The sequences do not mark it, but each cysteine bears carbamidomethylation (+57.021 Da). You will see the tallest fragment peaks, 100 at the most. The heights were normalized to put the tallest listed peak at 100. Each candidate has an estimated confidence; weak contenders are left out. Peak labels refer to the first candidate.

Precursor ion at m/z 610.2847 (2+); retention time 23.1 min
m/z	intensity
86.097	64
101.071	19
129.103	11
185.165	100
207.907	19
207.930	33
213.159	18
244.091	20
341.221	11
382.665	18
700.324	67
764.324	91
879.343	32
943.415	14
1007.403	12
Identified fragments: 764.32 [y6]; 382.67 [y6++]; 879.34 [y7 +D]; 1007.40 [y8 +Q]; 213.16 [b2 +VI]; 341.22 [b3 +Q]; 700.32 [y6-CH4SO]; 943.42 [y8-CH4SO]; 185.17 [a2]; 244.09 [int. QD]; 86.10 [imm(L/I)]; 101.07 [imm(Q)]
Best hit: VIQDPSEM[Oxidation]ER (confidence 0.90)
Calculated mass: 1218.5551 Da; Precursor error: -0.2 ppm; Matched intensity: 88%; Observed mass: 1218.555 Da

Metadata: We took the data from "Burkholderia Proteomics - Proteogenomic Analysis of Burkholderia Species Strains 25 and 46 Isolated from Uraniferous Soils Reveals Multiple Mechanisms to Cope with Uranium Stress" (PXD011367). Origin (species): Burkholderia sp. H5.7(2011). The sample: strain: SRS-46; genome: SAMN08567954; material: cells; treatment: untreated (no uranium); dose: 0 µM uranium; time: 1 day; medium: 4 M medium with 0.04% yeast extract. For digestion, trypsin was used. Data were collected on Q Exactive.